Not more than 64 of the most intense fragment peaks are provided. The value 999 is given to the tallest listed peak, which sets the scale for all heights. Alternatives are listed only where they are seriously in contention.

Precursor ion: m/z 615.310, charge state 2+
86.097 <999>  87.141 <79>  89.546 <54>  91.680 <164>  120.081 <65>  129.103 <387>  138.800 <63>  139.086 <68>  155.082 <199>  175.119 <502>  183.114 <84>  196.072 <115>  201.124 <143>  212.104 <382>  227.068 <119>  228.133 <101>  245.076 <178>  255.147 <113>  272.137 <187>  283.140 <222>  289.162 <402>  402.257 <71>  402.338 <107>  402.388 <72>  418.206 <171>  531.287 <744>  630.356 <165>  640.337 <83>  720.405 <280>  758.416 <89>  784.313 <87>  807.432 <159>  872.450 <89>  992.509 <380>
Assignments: 175.119 -> y1+, 289.162 -> y2+, 418.206 -> y3+, 531.287 -> y4+, 630.356 -> y5+, 758.416 -> y6+, 872.450 -> y7+, 245.076 -> b2+, 272.137 -> y2-NH3+, 227.068 -> b2-H2O+, 228.133 -> internal-LN, 86.097 -> imm L/I
Matches:
#1 EDLNQVIENR, 99%
Modified residues: none
Formula: C50H84N16O20
Matched intensity: 53%
Bonds covered: 8 of 9
From protein: Sarcalumenin (Srl, Q7TQ48)
Protein positions: 315-324
Organism: Mus musculus
Observed mass: 1228.605 Da
Termini: one end was not made by the enzyme

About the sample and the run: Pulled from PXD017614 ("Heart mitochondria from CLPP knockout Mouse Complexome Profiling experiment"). The origin of the sample is Mus musculus. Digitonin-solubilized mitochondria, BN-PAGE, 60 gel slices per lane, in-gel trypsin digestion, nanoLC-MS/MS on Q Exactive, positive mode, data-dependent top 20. The peptides come from proteins digested with trypsin. Acquisition instrument: Q Exactive. Processing: isotope clusters collapsed and converted to charge 1; other peaks left as measured.